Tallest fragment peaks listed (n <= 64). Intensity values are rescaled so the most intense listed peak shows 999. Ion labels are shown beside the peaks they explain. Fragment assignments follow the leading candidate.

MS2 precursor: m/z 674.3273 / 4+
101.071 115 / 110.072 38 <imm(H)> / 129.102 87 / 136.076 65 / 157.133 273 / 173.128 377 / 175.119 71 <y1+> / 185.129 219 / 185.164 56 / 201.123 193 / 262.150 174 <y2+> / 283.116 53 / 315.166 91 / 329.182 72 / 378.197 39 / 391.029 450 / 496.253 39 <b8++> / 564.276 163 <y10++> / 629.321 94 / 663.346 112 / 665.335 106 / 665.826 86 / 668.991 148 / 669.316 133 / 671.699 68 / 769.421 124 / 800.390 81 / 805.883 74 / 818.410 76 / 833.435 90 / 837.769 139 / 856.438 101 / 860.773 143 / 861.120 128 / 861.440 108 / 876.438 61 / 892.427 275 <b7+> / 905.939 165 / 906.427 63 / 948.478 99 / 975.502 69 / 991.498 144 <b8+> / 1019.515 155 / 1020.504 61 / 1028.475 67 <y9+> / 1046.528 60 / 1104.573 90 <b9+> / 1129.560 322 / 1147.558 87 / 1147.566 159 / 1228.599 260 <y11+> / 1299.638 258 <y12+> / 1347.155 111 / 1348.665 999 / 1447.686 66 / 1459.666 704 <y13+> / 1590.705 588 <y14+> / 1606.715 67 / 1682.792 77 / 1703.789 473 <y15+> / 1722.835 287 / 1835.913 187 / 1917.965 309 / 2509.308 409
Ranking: {"RVFM[Oxidation]LNDVLMC[Carbamidomethyl]ATVSSRPSHDSR": "90%"}
Modifications: oxidation on M4 and carbamidomethylation on C11 | Error: -1.3 ppm | Intensity explained: 30% | Precursor neutral mass: 2693.280 Da | Residues whose order the peaks leave open: R1-D7, S15-D21

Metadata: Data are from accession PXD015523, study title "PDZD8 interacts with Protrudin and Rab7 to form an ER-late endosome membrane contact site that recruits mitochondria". This sample is of Homo sapiens origin. Recorded for this sample: strain: HCT116; material: cells; treatment: DSP crosslinking; extract: immunoprecipitation, on-bead tryptic digest. The enzyme used for digestion was trypsin. Data were collected on Q Exactive Plus. Fragment peaks have been charge-reduced to 1+ wherever their charge could be determined.